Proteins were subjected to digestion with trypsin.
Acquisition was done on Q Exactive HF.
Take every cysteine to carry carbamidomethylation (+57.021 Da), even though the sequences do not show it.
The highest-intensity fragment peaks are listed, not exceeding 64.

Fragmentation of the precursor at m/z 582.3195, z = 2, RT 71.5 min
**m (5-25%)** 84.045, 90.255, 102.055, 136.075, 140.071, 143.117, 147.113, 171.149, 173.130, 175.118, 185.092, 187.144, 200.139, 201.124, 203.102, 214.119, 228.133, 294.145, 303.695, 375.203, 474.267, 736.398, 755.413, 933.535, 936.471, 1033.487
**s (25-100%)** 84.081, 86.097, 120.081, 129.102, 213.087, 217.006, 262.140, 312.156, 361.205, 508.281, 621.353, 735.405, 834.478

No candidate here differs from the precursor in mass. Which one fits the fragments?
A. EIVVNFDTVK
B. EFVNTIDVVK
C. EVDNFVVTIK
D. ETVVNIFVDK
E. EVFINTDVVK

D fits best. Compare the matched b and y ions: 1 for A, 1 for B, 1 for C, 8 for D and 1 for E.

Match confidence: 99%
Interpreted peaks: y1+ 147.11; y2+ 262.14; y3+ 361.21; y4+ 508.28; y5+ 621.35; y6+ 735.41; y7+ 834.48; y8+ 933.54; y1-H2O+ 129.10; b2-H2O+ 213.09; b3-H2O+ 312.16; a1+ 102.06; a2+ 203.10; int. TV-CO 173.13; int. NI-CO 200.14; int. TV 201.12; int. VN 214.12; int. NI 228.13; int. NIF 375.20; imm. E-H2O 84.05; imm. K-NH3 84.08; imm. L/I 86.10; imm. F 120.08